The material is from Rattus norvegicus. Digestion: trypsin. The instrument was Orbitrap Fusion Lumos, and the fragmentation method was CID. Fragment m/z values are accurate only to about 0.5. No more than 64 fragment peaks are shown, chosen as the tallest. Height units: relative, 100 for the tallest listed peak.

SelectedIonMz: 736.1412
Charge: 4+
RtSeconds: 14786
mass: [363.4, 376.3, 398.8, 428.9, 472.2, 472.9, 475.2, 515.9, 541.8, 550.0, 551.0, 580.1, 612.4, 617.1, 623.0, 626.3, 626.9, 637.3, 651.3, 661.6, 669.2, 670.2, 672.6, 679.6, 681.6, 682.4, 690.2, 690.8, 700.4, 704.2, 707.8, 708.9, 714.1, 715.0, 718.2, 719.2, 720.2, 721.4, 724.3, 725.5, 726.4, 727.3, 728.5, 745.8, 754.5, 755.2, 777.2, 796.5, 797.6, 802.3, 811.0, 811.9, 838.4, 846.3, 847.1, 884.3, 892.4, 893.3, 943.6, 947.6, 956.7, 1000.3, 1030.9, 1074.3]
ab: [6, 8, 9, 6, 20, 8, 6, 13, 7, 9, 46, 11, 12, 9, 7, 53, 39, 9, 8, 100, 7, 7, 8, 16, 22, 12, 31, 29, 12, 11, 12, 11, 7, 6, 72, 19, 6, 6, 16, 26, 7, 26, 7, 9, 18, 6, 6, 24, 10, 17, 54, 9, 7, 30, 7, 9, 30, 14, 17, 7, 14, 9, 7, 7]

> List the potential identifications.
[+229.1629]-GLVLIAFSQYLQQC[+47.9847]PFDEHVK[+229.1629] [0.90]

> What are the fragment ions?
y1 at 376.3 | y2 at 475.2 | y5++ at 428.9 | y7++ at 551.0 | y8++ at 626.3 | y9++ at 690.2 | y10++ at 754.5 | y11++ at 811.0 | y12++ at 892.4 | y13++ at 956.7 | y14++ at 1000.3 | b5 at 725.5 | b6 at 796.5 | b7 at 943.6 | b10++ at 661.6 | b11++ at 718.2 | b13++ at 846.3 | y4-NH3 at 724.3 | y5-H2O at 838.4 | y13-H2O++ at 947.6 | y3 or b4 at 612.4 | b5 isotope at 726.4 | b6 isotope at 797.6

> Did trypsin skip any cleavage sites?
It has none.

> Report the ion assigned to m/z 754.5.
The ion y10++ accounts for m/z 754.5: the last 10 residues (QQCPFDEHVK), charge 2+.

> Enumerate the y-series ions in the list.
y1, y2, y5, y7, y8, y9, y10, y11, y12, y13 and y14.